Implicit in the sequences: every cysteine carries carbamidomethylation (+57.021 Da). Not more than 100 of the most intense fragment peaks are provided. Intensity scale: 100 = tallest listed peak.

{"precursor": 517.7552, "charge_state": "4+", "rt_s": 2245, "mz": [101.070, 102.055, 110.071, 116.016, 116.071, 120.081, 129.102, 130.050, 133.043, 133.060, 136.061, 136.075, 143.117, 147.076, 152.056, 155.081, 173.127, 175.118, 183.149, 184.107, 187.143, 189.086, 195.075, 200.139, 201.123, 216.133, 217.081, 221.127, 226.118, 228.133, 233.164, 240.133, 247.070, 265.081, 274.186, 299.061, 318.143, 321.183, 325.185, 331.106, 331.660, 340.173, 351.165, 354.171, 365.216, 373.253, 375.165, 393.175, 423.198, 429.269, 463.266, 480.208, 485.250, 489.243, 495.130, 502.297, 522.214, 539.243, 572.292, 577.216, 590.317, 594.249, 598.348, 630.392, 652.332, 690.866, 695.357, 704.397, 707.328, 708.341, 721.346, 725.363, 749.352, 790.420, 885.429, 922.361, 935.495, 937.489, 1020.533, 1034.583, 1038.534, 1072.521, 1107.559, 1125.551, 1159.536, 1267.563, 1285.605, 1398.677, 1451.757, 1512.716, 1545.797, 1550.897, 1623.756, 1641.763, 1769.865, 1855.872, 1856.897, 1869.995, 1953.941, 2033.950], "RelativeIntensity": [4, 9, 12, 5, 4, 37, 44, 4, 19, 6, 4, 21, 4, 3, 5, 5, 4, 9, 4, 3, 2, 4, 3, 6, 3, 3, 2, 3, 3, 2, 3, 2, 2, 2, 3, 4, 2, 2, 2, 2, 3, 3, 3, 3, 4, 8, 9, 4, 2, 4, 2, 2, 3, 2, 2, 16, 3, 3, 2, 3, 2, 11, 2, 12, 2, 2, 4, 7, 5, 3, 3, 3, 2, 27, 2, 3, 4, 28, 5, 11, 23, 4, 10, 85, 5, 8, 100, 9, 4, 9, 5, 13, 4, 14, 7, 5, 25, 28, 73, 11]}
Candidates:
  NPSKENLCSTFCKEVVR [firm, 99%]
Modifications: only the fixed ones; Formula: C86H142N26O29S2; Calculated mass: 2066.9877 Da; Error: +1.9 ppm; Cleavages seen: 16 of 16; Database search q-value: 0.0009; Protein: Alpha-S2-casein (CSN1S2, P02663); Residues: 44-60; Measured neutral mass: 2066.992 Da; Order not shown by the fragments: none
Peak assignments:
175.118 y1
274.186 y2
373.253 y3
502.297 y4
630.392 y5
790.420 y6
937.489 y7
1038.534 y8
1125.551 y9
1285.605 y10
1398.677 y11
1512.716 y12
1641.763 y13
1769.865 y14
885.429 y14++
1856.897 y15
1953.941 y16
489.243 y16++++
1020.533 y8-H2O
1107.559 y9-H2O
1623.756 y13-H2O
195.075 b2-NH3
539.243 b5-NH3
184.107 a2
189.086 internal ST
200.139 internal NL-CO
216.133 internal SK
228.133 internal NL
102.055 immonium E
120.081 immonium F
133.043 immonium C(cam)

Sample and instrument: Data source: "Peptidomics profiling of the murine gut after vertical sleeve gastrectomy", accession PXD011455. organism=Mus musculus. The study asks whether raised plasma GLP-1 and PYY after bariatric surgery come from changes in gut hormone production. Peptides were profiled in stomach, intestinal regions and pancreas of mice after vertical sleeve gastrectomy or sham surgery. Conditions of this sample: extract: 80% acetonitrile supernatant, HLB solid phase extraction, reduced and alkylated peptides. The workflow contained no protease digestion step. The data come from Q Exactive.